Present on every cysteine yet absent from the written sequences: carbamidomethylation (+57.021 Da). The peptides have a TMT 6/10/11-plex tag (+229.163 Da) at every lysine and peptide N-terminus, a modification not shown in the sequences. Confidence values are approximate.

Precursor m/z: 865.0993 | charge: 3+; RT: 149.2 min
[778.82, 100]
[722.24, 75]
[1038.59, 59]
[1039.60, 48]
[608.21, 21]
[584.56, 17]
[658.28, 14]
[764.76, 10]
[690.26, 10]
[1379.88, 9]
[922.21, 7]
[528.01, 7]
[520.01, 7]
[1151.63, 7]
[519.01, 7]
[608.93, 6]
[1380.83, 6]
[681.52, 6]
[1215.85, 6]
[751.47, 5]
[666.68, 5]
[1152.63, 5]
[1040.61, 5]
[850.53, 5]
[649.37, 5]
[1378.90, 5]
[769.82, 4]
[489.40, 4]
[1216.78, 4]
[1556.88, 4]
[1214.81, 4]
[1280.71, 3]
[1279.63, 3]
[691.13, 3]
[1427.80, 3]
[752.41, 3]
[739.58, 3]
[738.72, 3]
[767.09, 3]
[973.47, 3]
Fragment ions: 649.37 -> y6; 1038.59 -> y9; 520.01 -> y9^2+; 1151.63 -> y10; 1279.63 -> y11; 681.52 -> b3; 528.01 -> b7^2+; 584.56 -> b8^2+; 658.28 -> b9^2+; 722.24 -> b10^2+; 778.82 -> b11^2+; 751.47 -> b4-17; 752.41 -> b4-17 iso1; 1039.60 -> y9 iso1; 1152.63 -> y10 iso1
Peptide: QWHSQSALFQIPEYSMGQAR
Confidence: 90%
Close rivals: nothing close
Chemical formula: C113[13C]4H174N31[15N]O33S
Calculated mass: 2592.2746 Da
Error: +0.6 ppm
Share of listed intensity explained: 72%
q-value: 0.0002
From protein: Dynamin-binding protein (DNMBP, Q6XZF7)
Residues: 132-151
Taxon: Homo sapiens
Order not shown by the fragments: Q1-H3, S4-A7, P12-Y14, S15-R20

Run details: The sample is from Homo sapiens. Recorded for this sample: run type: fraction series; strain: Jurkat; material: cells; health: T-cell acute lymphoblastic leukemia cell line; time: 4 hours; tmt channels: vehicle (DMSO) x3, ALV1 1 µM, ALV2 1 µM; fraction: 18. Digested with trypsin. Fragmentation: CID; instrument: Orbitrap Fusion Lumos. Expect fragment mass errors of up to 0.5 m/z.